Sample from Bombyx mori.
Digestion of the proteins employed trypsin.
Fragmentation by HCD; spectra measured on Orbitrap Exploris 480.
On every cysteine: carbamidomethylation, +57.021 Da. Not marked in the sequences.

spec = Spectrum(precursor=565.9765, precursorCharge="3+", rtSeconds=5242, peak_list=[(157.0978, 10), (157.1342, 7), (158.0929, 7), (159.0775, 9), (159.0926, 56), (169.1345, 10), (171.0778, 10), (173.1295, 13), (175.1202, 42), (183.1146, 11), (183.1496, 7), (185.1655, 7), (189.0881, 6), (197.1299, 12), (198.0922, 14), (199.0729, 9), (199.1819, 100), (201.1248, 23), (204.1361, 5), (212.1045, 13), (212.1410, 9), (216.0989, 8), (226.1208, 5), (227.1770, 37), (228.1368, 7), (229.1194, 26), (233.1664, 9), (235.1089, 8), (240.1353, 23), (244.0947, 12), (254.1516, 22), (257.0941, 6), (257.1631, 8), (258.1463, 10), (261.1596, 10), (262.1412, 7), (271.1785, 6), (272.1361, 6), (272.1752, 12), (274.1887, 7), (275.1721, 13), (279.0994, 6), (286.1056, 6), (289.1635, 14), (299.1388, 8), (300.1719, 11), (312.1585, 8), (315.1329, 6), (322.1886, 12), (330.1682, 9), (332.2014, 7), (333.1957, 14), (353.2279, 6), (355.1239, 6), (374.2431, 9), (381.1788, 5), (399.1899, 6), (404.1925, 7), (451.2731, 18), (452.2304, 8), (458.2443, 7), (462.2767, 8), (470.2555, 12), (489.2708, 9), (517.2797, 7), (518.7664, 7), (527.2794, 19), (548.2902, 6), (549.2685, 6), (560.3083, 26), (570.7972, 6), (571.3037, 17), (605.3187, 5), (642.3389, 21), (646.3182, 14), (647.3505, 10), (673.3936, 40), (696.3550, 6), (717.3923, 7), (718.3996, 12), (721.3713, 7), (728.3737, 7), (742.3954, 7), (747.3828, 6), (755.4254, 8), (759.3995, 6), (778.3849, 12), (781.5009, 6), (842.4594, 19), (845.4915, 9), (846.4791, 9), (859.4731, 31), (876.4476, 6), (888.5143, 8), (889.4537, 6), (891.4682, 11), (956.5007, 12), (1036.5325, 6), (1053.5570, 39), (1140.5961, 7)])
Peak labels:
333.1957	y2+
470.2555	y3+
571.3037	y4+
642.3389	y5+
755.4254	y6+
842.4594	y7+
956.5007	y8+
1053.5570	y9+
527.2794	y9++
1140.5961	y10+
570.7972	y10++
227.1770	b2+
1036.5325	y9-NH3+
518.7664	y9-NH3++
199.1819	a2+
560.3083	parent-NH3+++
299.1388	int(SPN)
312.1585	int(LDT-H2O)
330.1682	int(LDT)
159.0926	imm W
Best hit: IILDTSPNSLATHWK
Certainty: 99%
Also possible: n/a
Formula: C77H122N20O23
Error: +5.0 ppm
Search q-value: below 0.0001
Source protein: type I protein arginine methyltransferase (A0A8R2GD10)
Protein positions: 263-277
Species: Bombyx mori
Neutral mass: 1694.908 Da